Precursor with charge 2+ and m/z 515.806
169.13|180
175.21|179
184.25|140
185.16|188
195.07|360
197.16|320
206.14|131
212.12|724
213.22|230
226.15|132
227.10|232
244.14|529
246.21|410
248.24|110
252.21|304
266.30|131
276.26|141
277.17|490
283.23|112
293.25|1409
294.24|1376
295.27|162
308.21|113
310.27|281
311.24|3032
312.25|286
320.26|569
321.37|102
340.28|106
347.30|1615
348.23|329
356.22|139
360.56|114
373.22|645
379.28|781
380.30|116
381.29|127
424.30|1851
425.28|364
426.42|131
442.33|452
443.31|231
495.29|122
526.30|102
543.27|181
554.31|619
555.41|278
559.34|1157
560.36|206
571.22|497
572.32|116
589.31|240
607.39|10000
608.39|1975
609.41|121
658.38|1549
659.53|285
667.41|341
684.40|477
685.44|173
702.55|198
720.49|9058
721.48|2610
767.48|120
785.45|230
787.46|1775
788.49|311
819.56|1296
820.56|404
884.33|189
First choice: NPVIFLTAR - 0.99
Mods: none | Elemental formula: C48H79N13O12 | Bonds covered: 6 of 8 | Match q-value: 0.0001 | Residues the ladder does not order: N1-P2, A8-R9
Annotated peaks: 195.07 -> b2-NH3 | 212.12 -> b2 | 246.21 -> y2 | 293.25 -> b3-H2O | 311.24 -> b3 | 347.30 -> y3 | 424.30 -> b4 | 425.28 -> b4 13C | 442.33 -> y4-H2O | 554.31 -> b5-NH3 | 555.41 -> b5-NH3 13C | 571.22 -> b5 | 572.32 -> b5 13C | 589.31 -> y5-H2O | 607.39 -> y5 | 608.39 -> y5 13C | 667.41 -> b6-NH3 | 684.40 -> b6 | 685.44 -> b6 13C | 720.49 -> y6 | 721.48 -> y6 13C | 785.45 -> b7 | 819.56 -> y7 | 820.56 -> y7 13C

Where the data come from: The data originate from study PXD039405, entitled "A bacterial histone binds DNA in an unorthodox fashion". The sample: organism: Bdellovibrio bacteriovorus; material: cells; extract: sucrose gradient top fraction (soluble cytosolic proteins); method: LTQ Orbitrap Velos, CID, 120 min stepped gradient. Digestion of the proteins employed trypsin. Fragmentation was carried out by CID. The fragment scans are low resolution (about ±0.5 m/z).